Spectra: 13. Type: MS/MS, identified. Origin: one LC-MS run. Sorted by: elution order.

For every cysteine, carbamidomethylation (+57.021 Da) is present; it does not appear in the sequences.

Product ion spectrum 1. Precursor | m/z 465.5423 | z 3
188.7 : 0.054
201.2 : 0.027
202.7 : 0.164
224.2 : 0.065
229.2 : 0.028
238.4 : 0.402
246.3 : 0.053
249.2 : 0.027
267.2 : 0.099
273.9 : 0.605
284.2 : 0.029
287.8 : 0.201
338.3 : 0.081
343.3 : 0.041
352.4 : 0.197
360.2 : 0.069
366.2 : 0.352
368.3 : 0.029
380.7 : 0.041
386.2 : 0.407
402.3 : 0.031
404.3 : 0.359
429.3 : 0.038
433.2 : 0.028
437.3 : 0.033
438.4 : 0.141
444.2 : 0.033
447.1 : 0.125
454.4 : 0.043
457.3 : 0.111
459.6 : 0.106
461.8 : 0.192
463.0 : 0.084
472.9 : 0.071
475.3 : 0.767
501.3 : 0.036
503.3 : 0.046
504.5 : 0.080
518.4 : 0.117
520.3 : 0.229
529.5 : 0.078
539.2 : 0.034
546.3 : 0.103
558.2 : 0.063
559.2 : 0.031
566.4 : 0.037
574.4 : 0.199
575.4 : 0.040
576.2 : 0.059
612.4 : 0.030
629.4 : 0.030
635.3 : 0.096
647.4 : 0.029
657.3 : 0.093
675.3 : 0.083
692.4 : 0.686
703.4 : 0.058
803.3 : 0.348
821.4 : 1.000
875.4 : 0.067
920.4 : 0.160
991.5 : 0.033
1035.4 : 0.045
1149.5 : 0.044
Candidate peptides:
1. HEHAVEGDCNVK	firm
Matched intensity: 68%
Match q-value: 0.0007
Observed mass: 1393.605 Da
What each peak is:
b3^2: 202.7
b4^2: 238.4
y2: 246.3
b2-H2O: 249.2
b2: 267.2
b5^2: 287.8
b6^2: 352.4
y3: 360.2
b7^2: 380.7
b3-H2O: 386.2
y7-H2O^2: 402.3
b3: 404.3
b8-H2O^2: 429.3
b8^2: 438.4
b4-H2O: 457.3
parent-H2O^3: 459.6
b4: 475.3
y4-NH3: 503.3
b9^2: 518.4
y4: 520.3
a5: 546.3
b10-H2O^2: 566.4
b5: 574.4
y11^2: 629.4
y5: 635.3
y6: 692.4
b6: 703.4
y7: 821.4
b8: 875.4
y8: 920.4
y9: 991.5
b9: 1035.4
b10: 1149.5

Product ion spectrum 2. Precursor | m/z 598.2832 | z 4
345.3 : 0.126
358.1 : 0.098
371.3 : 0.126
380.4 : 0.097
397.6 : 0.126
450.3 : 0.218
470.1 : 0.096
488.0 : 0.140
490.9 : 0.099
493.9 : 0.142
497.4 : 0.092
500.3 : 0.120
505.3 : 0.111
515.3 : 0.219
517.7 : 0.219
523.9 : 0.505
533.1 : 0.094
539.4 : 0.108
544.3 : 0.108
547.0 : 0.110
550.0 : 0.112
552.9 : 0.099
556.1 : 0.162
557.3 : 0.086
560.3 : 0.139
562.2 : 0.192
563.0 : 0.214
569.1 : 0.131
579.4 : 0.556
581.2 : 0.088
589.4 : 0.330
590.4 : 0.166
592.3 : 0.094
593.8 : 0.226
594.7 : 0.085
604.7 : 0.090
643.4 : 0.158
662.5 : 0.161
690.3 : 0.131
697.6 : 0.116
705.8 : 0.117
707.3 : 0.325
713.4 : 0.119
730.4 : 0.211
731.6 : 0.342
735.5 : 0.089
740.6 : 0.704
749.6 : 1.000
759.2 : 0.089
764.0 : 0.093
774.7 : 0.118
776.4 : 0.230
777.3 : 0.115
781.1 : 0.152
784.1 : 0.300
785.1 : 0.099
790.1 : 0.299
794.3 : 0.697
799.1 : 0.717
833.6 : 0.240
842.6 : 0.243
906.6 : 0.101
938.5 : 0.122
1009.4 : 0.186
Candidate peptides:
1. TAQTRENHAKADSSVSQEQM[+15.9949]R	firm
Matched intensity: 35%
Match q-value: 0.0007
Observed mass: 2389.104 Da
What each peak is:
y3: 450.3
b9^2: 505.3
y4: 579.4
b12^2: 662.5
b13^2: 705.8
y5: 707.3
b14^2: 749.6
y6: 794.3
b15^2: 799.1
b16^2: 842.6
b17^2: 906.6
b8: 938.5
b9: 1009.4

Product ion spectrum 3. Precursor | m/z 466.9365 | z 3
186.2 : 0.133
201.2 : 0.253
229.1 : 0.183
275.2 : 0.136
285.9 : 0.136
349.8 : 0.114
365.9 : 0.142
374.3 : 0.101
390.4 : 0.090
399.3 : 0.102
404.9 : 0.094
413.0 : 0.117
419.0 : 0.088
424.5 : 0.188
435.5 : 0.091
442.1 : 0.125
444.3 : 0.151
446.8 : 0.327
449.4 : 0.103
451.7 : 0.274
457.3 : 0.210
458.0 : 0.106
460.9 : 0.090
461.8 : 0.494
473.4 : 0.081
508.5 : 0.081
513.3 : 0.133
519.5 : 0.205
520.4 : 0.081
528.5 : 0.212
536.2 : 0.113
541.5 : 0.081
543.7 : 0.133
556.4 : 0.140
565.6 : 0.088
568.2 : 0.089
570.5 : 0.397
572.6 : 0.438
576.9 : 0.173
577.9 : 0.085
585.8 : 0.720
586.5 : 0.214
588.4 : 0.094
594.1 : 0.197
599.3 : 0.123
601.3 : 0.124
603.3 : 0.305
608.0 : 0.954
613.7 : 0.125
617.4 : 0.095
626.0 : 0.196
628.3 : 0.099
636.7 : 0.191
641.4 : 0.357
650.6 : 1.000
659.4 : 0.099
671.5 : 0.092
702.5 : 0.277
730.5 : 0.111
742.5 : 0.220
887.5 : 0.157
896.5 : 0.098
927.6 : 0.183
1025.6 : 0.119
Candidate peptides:
1. VEDQGKATPVVKK	firm
Matched intensity: 35%
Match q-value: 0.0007
Observed mass: 1397.788 Da
What each peak is:
a2: 201.2
b2: 229.1
y2: 275.2
y5^2: 285.9
y3: 374.3
y4: 473.4
b10^2: 513.3
y10^2: 528.5
y5: 570.5
y11^2: 585.8
y12-H2O^2: 641.4
y12^2: 650.6
y6: 671.5
y7: 742.5
y9: 927.6
b10: 1025.6

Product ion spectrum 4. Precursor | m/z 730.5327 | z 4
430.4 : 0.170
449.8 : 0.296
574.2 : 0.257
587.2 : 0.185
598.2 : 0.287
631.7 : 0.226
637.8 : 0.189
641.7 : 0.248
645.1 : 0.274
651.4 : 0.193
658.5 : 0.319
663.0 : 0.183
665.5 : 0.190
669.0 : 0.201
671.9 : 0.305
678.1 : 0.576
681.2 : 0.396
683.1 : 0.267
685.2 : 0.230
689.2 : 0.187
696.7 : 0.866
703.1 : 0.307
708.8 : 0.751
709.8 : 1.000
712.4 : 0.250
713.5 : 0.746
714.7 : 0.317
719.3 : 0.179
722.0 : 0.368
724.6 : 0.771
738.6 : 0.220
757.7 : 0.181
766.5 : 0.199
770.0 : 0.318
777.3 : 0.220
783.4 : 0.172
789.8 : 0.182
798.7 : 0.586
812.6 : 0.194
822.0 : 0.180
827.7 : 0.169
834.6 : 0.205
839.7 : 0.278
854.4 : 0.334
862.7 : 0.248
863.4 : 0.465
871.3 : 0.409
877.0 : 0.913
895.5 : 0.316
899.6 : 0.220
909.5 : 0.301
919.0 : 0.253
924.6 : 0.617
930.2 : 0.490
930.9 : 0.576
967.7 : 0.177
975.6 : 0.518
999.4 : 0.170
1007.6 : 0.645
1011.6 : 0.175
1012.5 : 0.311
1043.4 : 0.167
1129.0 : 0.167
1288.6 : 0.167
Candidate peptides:
1. MCKDQNECEEGIHDCDSKQM[+15.9949]TCK	firm
Matched intensity: 28%
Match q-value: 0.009
Observed mass: 2918.102 Da
What each peak is:
y7^2: 449.8
y9^2: 587.2
b9^2: 598.2
y16^3: 671.9
y5: 683.1
y11^2: 713.5
y12^2: 770.0
b6: 777.3
y13^2: 798.7
y14^2: 862.7
y21^3: 877.0
y22^3: 930.2
y16^2: 1007.6
b16^2: 1011.6
y18^2: 1129.0
y10: 1288.6

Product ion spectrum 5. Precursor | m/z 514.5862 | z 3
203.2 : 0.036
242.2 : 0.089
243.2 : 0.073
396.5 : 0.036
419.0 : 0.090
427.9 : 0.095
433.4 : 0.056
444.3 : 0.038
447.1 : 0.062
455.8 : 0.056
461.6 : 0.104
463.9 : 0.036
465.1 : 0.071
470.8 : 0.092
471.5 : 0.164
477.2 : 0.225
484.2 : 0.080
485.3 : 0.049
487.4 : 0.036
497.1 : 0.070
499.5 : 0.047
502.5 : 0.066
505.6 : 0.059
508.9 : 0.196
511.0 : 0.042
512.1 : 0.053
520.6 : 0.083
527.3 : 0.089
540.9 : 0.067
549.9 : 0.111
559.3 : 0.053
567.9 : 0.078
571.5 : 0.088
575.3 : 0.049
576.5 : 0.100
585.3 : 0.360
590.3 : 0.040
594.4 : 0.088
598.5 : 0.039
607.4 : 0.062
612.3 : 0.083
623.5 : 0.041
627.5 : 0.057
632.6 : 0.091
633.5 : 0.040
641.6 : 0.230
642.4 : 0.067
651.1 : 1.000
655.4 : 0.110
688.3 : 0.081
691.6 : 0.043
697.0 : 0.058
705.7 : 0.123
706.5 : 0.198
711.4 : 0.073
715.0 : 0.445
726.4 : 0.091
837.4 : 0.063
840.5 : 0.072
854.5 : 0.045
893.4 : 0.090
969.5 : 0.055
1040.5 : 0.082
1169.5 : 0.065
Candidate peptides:
1. LKSDEDQAKHEEL	firm
Matched intensity: 44%
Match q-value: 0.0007
Observed mass: 1540.737 Da
What each peak is:
b2: 242.2
y7^2: 427.9
y12^3: 477.2
y4: 527.3
y9^2: 549.9
y10^2: 607.4
b11-H2O^2: 632.6
b11^2: 641.6
y11^2: 651.1
y5: 655.4
b6: 688.3
b12^2 or y12-H2O^2: 705.7
y12^2: 715.0
y6: 726.4
y7: 854.5
y8: 969.5

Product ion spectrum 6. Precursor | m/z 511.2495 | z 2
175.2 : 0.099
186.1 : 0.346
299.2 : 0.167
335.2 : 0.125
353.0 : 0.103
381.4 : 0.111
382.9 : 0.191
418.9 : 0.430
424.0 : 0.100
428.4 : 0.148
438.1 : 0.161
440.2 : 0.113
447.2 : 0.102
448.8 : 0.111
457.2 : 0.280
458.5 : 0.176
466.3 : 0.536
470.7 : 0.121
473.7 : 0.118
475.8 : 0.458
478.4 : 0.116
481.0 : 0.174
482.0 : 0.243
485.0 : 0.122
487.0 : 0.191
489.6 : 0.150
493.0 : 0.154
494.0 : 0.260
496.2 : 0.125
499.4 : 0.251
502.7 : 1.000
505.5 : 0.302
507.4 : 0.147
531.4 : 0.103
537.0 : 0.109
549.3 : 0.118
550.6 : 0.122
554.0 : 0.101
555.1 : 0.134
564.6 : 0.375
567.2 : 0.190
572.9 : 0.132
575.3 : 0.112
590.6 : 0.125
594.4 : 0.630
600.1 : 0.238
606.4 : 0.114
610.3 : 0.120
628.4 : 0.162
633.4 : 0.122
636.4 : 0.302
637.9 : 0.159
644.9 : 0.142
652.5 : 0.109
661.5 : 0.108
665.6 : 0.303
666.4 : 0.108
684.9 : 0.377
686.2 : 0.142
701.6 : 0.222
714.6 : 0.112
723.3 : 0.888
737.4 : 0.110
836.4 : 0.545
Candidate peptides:
1. ANLEKMCR	firm
Matched intensity: 38%
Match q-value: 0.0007
Observed mass: 1020.484 Da
What each peak is:
y1: 175.2
b2: 186.1
b3: 299.2
y2: 335.2
y6^2: 418.9
y3: 466.3
y7^2: 475.8
parent-H2O^2: 502.7
y4: 594.4
y5: 723.3
y6: 836.4

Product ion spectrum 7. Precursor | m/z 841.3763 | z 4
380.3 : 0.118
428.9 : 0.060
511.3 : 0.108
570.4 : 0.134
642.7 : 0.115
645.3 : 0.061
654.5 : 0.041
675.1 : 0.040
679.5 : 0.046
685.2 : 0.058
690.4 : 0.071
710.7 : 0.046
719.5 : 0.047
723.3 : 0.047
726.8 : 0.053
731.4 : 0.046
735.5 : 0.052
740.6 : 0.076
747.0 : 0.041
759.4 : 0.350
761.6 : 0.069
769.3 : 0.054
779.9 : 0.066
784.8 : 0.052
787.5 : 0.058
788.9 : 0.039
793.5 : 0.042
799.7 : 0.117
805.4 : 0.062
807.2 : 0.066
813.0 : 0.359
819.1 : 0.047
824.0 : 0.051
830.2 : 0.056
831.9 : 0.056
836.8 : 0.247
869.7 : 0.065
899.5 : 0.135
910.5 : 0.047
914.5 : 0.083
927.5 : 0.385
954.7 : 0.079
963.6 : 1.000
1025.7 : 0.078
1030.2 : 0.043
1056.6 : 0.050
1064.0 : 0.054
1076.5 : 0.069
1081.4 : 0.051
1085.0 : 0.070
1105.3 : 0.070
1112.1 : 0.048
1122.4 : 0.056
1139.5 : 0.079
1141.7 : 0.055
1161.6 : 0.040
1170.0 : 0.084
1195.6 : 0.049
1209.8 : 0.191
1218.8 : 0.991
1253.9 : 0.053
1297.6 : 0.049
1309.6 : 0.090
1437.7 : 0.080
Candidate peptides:
1. TRLCNNPAPGNGGKPCAGANSEPGYCSDRER	good
Matched intensity: 63%
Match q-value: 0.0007
Observed mass: 3361.476 Da
What each peak is:
b6^2: 380.3
b7^2: 428.9
y9^2: 570.4
y17^3: 642.7
b14^2: 719.5
a6: 731.4
b6: 759.4
y14^2: 799.7
y23^3: 813.0
a8: 899.5
b8-NH3: 910.5
b8: 927.5
y17^2: 963.6
y9: 1139.5
y21^2: 1141.7
y22^2: 1170.0
b11: 1195.6
y23-H2O^2: 1209.8
y23^2: 1218.8
b13: 1309.6
b14: 1437.7

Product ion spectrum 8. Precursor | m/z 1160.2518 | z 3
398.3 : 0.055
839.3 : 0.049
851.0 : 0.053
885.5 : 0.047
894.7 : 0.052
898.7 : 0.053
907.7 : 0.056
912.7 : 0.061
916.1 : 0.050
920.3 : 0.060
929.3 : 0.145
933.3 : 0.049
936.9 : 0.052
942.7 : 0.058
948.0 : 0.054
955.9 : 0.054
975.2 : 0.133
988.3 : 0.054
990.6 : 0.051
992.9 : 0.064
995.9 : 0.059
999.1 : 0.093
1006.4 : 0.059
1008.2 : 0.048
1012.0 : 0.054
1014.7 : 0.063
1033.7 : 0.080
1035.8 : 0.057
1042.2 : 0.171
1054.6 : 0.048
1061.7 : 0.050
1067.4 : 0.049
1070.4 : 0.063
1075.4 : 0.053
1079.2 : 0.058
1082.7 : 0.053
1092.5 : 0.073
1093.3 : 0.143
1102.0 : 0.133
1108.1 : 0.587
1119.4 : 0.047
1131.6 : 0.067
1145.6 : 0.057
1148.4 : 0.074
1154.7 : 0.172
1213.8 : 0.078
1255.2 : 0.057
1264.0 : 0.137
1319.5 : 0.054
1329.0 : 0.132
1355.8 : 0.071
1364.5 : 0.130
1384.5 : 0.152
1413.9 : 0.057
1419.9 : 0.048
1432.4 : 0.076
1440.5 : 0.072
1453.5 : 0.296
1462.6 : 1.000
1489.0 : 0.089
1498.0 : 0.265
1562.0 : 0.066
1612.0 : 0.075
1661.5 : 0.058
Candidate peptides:
1. SAPTQAPVAETIETPEPVQSGMVYRPPGAREGR	good
Matched intensity: 47%
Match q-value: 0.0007
Observed mass: 3477.734 Da
What each peak is:
y8: 839.3
y17^2: 929.3
y27^3: 975.2
y28^3: 999.1
y19^2: 1042.2
y20^2: 1092.5
parent-H2O^3: 1154.7
y22^2: 1213.8
y23^2: 1264.0
y24^2: 1329.0
y25^2: 1364.5
y26^2: 1413.9
y27-H2O^2: 1453.5
y27^2: 1462.6
y28-H2O^2: 1489.0
y28^2: 1498.0
y29^2: 1562.0

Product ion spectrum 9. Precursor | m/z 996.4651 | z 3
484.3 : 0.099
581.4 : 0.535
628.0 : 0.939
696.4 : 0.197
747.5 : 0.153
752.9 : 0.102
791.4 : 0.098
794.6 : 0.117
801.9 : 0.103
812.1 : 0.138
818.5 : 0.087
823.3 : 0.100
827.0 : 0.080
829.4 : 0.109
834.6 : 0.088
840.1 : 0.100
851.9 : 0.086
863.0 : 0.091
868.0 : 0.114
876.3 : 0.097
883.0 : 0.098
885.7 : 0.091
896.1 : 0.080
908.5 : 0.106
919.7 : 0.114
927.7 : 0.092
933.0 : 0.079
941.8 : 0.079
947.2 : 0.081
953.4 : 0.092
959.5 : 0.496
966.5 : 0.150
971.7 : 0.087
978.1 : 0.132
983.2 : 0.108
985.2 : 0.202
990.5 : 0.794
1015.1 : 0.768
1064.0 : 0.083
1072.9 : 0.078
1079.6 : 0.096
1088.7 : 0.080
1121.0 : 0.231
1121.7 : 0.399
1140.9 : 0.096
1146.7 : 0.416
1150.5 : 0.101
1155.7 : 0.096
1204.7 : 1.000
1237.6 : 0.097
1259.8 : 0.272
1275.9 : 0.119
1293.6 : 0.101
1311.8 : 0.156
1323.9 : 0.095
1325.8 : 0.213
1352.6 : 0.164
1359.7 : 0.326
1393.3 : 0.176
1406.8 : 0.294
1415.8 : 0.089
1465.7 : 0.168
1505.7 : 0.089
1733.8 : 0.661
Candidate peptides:
1. IRAENYPDSSCLVIDSAERDDSGVYR	firm
Matched intensity: 57%
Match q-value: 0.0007
Observed mass: 2986.373 Da
What each peak is:
y8^2: 484.3
y5: 581.4
y11^2: 628.0
y6: 696.4
b6: 747.5
y14^2: 791.4
b8: 959.5
y17^2: 971.7
parent-H2O^3: 990.5
y18^2: 1015.1
y19^2: 1072.9
y20^2: 1121.0
b20^2: 1146.7
y11-NH3: 1237.6
y22^2: 1259.8
b11: 1293.6
b24^2: 1325.8
y12-NH3: 1352.6
y24^2: 1359.7
b12: 1406.8
y13-NH3: 1465.7
b13: 1505.7
b15: 1733.8

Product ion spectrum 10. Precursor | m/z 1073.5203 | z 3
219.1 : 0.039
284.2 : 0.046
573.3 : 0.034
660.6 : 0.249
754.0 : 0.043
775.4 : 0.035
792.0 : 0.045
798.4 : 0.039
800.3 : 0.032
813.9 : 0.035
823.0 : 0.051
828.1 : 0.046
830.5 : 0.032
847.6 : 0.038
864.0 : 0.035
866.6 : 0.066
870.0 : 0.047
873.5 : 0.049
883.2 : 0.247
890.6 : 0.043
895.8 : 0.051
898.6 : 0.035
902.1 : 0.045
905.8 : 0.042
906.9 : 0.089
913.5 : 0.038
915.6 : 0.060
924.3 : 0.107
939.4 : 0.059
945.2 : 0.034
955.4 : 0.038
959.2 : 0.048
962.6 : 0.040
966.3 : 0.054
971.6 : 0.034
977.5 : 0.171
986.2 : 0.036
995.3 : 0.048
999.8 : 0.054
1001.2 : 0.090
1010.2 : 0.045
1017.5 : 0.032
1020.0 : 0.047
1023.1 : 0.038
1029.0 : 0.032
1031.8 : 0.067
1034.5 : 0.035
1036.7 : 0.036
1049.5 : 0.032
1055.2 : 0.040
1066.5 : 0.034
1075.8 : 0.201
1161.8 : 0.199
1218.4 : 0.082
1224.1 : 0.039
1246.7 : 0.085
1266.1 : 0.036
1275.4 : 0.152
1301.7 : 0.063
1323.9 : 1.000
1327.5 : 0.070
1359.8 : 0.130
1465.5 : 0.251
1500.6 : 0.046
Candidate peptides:
1. SMAPDAPGGLGDMGDTTPVEPPTPEGSPILRR	good
Matched intensity: 62%
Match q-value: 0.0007
Observed mass: 3217.539 Da
What each peak is:
b2: 219.1
b6: 573.3
y12^2: 660.6
y7: 798.4
y15^2: 823.0
y16^2: 873.5
y26^3: 883.2
y27^3: 906.9
y17^2: 924.3
y29^3: 977.5
y30^3 or y19-H2O^2: 1001.2
y19^2: 1010.2
y20^2: 1075.8
y22^2: 1161.8
y23^2: 1218.4
y24^2: 1246.7
y25^2: 1275.4
y12-H2O: 1301.7
y26^2: 1323.9
y29^2: 1465.5

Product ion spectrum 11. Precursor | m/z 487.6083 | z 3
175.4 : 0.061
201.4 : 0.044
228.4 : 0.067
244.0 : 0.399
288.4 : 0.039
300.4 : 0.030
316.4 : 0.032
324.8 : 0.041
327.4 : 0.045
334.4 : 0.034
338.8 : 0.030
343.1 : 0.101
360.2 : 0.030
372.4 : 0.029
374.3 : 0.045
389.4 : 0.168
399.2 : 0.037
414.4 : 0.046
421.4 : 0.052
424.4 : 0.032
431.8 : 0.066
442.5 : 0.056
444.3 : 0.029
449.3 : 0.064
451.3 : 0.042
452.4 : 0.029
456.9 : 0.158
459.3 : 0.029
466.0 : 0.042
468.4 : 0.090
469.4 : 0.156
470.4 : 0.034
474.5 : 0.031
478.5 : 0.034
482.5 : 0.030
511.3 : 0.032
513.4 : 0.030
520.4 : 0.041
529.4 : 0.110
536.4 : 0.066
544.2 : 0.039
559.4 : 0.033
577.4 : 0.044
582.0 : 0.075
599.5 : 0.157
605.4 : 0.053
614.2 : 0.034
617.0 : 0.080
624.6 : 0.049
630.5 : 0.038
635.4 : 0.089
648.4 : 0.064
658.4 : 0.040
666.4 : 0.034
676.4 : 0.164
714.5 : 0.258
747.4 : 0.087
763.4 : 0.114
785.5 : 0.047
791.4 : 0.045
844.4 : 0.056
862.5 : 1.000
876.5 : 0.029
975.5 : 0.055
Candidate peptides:
1. VKVSDFADIPTLR	firm
Matched intensity: 56%
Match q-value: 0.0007
Observed mass: 1459.803 Da
What each peak is:
y4^2: 244.0
b3: 327.4
b6^2: 338.8
b7^2: 374.3
y3: 389.4
b4: 414.4
y4-H2O: 468.4
y4-NH3: 469.4
y4-NH3 iso1: 470.4
b5-H2O: 511.3
b5: 529.4
y5: 599.5
b6: 676.4
y6: 714.5
b7: 747.4
y7: 785.5
b8: 862.5
b9: 975.5

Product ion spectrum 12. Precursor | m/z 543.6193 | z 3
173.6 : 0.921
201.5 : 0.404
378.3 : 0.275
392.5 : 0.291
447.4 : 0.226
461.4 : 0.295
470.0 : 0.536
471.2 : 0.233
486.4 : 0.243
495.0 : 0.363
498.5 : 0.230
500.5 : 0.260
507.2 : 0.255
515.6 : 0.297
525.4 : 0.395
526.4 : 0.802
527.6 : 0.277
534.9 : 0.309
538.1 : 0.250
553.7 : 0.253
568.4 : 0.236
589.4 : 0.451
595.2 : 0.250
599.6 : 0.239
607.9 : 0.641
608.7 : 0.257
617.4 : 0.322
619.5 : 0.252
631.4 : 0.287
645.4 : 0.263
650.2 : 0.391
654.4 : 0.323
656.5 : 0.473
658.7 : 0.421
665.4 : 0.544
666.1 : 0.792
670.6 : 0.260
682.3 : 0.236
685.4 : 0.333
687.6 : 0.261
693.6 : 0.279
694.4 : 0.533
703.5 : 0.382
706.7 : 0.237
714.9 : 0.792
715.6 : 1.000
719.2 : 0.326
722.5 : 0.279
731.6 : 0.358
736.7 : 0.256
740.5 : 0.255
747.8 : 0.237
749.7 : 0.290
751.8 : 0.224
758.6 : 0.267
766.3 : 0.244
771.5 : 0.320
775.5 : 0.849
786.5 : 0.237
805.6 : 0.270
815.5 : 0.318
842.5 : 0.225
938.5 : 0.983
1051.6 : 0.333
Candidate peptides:
1. SLVDYLYWQKASR	firm
Matched intensity: 27%
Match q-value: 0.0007
Observed mass: 1627.836 Da
What each peak is:
y4 or y7-NH3^2: 461.4
y7^2: 470.0
y8^2: 526.4
y5: 589.4
y9^2: 607.9
y10^2: 665.4
y11^2: 714.9
y12^2: 771.5
y6: 775.5
y7: 938.5
y8: 1051.6

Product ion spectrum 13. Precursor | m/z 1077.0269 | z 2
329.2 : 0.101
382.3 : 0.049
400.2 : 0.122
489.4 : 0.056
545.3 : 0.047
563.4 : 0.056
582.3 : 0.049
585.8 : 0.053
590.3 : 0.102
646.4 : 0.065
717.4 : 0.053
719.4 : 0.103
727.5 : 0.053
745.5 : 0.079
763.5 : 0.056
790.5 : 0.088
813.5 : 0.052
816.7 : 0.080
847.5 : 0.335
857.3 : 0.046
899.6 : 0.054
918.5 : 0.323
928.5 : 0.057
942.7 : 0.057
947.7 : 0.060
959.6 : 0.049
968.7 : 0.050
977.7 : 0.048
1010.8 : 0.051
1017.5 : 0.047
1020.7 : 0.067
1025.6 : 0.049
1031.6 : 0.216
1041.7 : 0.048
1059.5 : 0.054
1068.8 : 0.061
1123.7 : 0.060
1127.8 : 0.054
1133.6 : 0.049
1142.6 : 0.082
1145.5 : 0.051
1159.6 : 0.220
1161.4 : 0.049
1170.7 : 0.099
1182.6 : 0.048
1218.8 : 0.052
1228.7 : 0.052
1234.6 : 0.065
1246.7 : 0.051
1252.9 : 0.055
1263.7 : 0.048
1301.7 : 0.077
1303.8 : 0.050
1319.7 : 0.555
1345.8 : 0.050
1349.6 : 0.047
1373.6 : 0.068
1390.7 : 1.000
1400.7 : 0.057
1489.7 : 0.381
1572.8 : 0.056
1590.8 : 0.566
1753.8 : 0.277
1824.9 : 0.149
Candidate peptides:
1. SLQAYTVACQLAGAETGAWR	firm
Matched intensity: 72%
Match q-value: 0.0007
Observed mass: 2152.039 Da
What each peak is:
b3: 329.2
b4-H2O: 382.3
b4: 400.2
y4: 489.4
b5-H2O: 545.3
b5: 563.4
y5: 590.3
b6-H2O: 646.4
y6: 719.4
b7: 763.5
y7: 790.5
b8-H2O: 816.7
y8: 847.5
y9: 918.5
y10: 1031.6
y11-NH3: 1142.6
y11: 1159.6
y12-H2O: 1301.7
y12: 1319.7
b13-H2O: 1345.8
y13-NH3: 1373.6
y13: 1390.7
y14: 1489.7
y15-H2O: 1572.8
y15: 1590.8
y16: 1753.8
y17: 1824.9

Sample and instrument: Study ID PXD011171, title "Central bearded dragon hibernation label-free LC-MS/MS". Source organism: Pogona vitticeps. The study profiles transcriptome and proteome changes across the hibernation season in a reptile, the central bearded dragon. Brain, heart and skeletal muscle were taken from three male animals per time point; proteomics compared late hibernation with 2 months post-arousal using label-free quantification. Enzyme used for proteolysis: trypsin. Data acquired on Orbitrap Fusion Lumos. MS2 resolution: low (0.5 m/z tolerance).